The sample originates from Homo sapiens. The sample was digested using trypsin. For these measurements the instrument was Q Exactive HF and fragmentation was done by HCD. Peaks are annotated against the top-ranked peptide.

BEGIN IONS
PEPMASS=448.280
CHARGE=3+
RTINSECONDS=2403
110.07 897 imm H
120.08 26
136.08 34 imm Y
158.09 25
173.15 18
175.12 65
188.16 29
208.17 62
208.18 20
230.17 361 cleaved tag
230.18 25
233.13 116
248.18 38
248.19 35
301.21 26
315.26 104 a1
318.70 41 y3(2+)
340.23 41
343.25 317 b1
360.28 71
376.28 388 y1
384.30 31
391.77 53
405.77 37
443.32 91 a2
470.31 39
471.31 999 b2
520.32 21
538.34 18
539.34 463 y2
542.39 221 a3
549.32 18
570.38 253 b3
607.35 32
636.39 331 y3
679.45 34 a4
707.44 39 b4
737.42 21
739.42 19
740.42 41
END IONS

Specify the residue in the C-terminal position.
Residue: lysine (K).

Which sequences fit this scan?
[TMT6plex]-IQVHPYK[TMT6plex] (0.99)

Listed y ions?
y1, y2 and y3.

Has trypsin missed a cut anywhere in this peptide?
The peptide contains none.

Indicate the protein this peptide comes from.
Xaa-Pro aminopeptidase 1 (XPNPEP1, Q9NQW7), residues 263 to 269.